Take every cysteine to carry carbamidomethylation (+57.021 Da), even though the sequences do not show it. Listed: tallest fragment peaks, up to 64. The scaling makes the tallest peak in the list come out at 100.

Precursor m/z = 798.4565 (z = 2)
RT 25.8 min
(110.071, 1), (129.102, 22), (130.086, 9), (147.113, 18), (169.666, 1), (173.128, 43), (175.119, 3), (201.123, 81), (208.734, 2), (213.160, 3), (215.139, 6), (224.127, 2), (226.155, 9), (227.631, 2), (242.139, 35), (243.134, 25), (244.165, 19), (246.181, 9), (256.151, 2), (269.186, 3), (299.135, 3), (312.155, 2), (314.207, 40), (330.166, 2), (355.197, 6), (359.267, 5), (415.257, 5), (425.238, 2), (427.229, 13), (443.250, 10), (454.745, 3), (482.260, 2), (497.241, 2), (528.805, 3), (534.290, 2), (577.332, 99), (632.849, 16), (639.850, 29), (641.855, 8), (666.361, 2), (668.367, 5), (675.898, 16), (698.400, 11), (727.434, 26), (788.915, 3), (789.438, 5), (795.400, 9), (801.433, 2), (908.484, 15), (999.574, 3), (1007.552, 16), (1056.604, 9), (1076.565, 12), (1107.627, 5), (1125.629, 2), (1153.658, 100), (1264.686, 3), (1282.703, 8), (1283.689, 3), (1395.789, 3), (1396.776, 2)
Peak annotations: y1 = 147.113; y2 = 246.181; y3 = 359.267; y7 = 727.434; y10 = 999.574; y11 = 1056.604; y11^2+ = 528.805; y12 = 1153.658; y12^2+ = 577.332; y13 = 1282.703; y13^2+ = 641.855; y14 = 1395.789; y14^2+ = 698.400; b2 = 201.123; b3 = 314.207; b4 = 443.250; y1-H2O = 129.102; y1-NH3 = 130.086; y13-H2O = 1264.686; y13-H2O^2+ = 632.849; b4-H2O = 425.238; a2 = 173.128; a4 = 415.257; VL internal = 213.160; LE-CO internal = 215.139; KP internal = 226.155; LE internal = 243.134; PGGS internal = 299.135; PGGSK internal = 427.229; PAAEL internal = 482.260
Call: TVLEPGGSKPAAELVK 0.99
Modifications: none
Chemical formula: C71H122N18O23
Precursor mass error: +3.4 ppm
Share of listed intensity explained: 73%
Taxon: Myxococcus xanthus

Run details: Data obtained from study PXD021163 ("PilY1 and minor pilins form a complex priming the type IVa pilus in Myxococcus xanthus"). The sample was sourced from Myxococcus xanthus DK 1622. The sample: strain: DK1622 derivative. Protease: trypsin. Spectra were acquired on Q Exactive.